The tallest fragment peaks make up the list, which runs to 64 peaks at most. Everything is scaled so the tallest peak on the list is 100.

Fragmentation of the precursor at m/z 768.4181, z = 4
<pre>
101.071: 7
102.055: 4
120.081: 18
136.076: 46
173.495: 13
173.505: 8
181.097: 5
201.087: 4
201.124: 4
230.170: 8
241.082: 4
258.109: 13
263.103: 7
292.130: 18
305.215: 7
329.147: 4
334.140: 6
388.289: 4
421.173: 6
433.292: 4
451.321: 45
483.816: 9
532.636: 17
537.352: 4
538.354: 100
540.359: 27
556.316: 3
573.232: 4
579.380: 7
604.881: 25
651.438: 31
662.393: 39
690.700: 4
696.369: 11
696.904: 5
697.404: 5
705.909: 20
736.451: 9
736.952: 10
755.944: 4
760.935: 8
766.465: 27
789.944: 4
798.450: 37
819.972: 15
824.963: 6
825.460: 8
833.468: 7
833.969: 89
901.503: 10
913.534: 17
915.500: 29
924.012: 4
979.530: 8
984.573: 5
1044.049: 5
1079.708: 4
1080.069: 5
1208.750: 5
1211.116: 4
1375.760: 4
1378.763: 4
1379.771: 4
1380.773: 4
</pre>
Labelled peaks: 451.321 y1, 538.354 y2, 651.438 y3, 766.465 y4, 913.534 y5, 984.573 y6, 433.292 b2++, 483.816 b3++, 1079.708 b4, 540.359 b4++, 1208.750 b5, 604.881 b5++, 662.393 b6++, 705.909 b7++, 798.450 b9++, 833.969 b10++, 915.500 b11++, 979.530 b12++, 1044.049 b13++, 696.904 b7-H2O++, 760.935 b8-H2O++, 789.944 b9-NH3++, 824.963 b10-H2O++, 825.460 b10-NH3++, 201.087 int. EA, 201.124 int. IS, 258.109 int. QE, 263.103 int. FD, 292.130 int. YQ, 329.147 int. QEA, 334.140 int. AFD, 421.173 int. YQE, 101.071 imm Q, 102.055 imm E, 120.081 imm F, 136.076 imm Y, 305.215 cleaved tag, 697.404 b7-H2O++ isotope
Likeliest peptide: [TMTpro]-K[TMTpro]QTIEN[Deamidated]SQGAYQEAFDISK[TMTpro] (99%)
Molecular formula: C117[13C]21H219N27[15N]6O44; Theoretical neutral mass: 3069.6440 Da; Precursor mass error: -0.2 ppm; Share of listed intensity explained: 80%; Backbone bonds with an ion: 16 of 18; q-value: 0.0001; Taxon: Mus musculus; Precursor neutral mass: 3069.643 Da; Residues whose order the peaks leave open: K1-Q2, Q8-G9

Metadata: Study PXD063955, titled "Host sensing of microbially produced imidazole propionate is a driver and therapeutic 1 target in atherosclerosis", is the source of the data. Species of origin: Mus musculus. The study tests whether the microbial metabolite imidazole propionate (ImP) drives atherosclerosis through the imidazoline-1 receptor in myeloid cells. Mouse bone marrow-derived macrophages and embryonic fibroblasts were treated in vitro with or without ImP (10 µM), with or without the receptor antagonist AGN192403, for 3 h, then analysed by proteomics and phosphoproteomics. Digest: trypsin. Spectra from Orbitrap Fusion, fragmentation method HCD.